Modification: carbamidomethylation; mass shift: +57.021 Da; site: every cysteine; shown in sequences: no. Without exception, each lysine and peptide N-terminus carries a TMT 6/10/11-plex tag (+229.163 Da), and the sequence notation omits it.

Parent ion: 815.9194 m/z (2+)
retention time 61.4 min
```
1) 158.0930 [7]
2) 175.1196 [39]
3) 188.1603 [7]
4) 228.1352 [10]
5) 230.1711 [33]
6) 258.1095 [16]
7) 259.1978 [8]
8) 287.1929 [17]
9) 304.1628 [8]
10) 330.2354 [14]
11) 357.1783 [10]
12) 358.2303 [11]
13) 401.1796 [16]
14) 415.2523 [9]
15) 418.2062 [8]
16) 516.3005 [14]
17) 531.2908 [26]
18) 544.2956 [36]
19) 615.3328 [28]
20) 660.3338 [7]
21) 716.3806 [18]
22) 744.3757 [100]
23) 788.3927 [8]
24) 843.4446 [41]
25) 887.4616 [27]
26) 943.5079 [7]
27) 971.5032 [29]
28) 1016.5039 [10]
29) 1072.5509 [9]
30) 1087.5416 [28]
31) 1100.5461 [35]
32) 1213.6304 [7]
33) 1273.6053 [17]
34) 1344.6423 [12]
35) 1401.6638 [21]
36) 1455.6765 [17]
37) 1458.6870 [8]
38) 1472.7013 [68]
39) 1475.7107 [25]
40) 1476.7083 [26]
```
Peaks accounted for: y1 at 175.1196 | y2 at 304.1628 | y3 at 418.2062 | y4 at 531.2908 | y5 at 660.3338 | y6 at 788.3927 | y7 at 887.4616 | y8 at 1016.5039 | y9 at 1087.5416 | y11 at 1273.6053 | y12 at 1344.6423 | b1 at 287.1929 | b2 at 358.2303 | b3 at 415.2523 | b4 at 544.2956 | b5 at 615.3328 | b6 at 744.3757 | b7 at 843.4446 | b8 at 971.5032 | b9 at 1100.5461 | b10 at 1213.6304 | y1-NH3 at 158.0930 | y3-NH3 at 401.1796 | a1 at 259.1978 | a2 at 330.2354 | a4 at 516.3005 | a6 at 716.3806 | a8 at 943.5079 | a9 at 1072.5509 | int VQ at 228.1352 | int QE at 258.1095 | int EVQ at 357.1783 | cleaved tag at 230.1711
Call: GAGEAEVQEINER 99%
PTMs: only the fixed ones; Formula: C64[13C]4H112N19[15N]O26; Calculated mass: 1629.8161 Da; Precursor error: +5.0 ppm; Matched intensity: 80%; Bonds covered: 12 of 12; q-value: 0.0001; From protein: Phospho-2-dehydro-3-deoxyheptonate aldolase (Dhaf_3394, B8FPI0); Residues: 8-20; Protein's organism: Desulfitobacterium hafniense

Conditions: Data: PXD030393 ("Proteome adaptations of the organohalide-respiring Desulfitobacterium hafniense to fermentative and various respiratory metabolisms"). The sample originates from Desulfitobacterium hafniense DCB-2. Experimental condition: strain: DCB-2; material: cells; extract: OFF-Gel peptide fraction; fraction: 01. The enzyme used for digestion was trypsin. Data were collected with HCD fragmentation on Orbitrap Fusion Lumos.